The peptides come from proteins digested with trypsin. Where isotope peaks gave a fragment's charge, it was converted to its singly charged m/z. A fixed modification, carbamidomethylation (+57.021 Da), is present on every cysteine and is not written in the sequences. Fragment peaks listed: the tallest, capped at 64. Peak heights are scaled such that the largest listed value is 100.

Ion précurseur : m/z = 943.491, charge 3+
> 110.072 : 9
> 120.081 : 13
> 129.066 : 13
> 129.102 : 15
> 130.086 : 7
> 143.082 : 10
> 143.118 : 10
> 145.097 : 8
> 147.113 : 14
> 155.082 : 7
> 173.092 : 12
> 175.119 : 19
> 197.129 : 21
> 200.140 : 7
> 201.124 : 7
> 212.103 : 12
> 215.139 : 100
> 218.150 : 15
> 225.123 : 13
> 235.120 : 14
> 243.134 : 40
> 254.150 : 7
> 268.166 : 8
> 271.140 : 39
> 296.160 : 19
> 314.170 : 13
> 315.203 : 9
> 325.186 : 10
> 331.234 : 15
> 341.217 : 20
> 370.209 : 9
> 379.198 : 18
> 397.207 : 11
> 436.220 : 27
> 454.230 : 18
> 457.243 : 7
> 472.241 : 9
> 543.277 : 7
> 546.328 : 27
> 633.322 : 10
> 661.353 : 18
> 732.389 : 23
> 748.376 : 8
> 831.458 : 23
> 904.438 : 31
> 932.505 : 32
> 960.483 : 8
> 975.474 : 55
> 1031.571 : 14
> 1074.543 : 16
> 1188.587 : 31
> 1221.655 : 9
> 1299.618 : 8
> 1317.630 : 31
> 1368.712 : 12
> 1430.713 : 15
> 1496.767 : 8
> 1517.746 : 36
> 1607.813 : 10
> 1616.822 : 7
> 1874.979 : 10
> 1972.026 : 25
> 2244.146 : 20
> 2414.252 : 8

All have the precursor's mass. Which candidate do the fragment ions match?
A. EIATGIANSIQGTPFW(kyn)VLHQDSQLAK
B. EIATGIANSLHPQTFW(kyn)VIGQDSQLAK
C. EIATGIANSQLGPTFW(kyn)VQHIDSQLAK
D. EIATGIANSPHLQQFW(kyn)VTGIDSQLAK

D fits best.

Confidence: strong, 90%
Fragment ions:
110.072  imm(H)
120.081  imm(F)
129.102  y1-H2O
130.086  y1-NH3
145.097  internal AT-CO
147.113  y1
155.082  internal AT-H2O
173.092  internal AT
200.140  y2-H2O
201.124  y2-NH3
215.139  a2
218.150  y2
225.123  b2-H2O
235.120  internal PH
243.134  b2
296.160  b3-H2O
314.170  b3
331.234  y3
370.209  internal LQQ
397.207  b4-H2O
454.230  b5-H2O
472.241  b5
546.328  y5
661.353  y6
831.458  y8
932.505  y9
1031.571  y10
1221.655  y11
1368.712  y12
1496.767  y13
1607.813  b15
1874.979  y16
1972.026  y17
2244.146  y20
2414.252  y22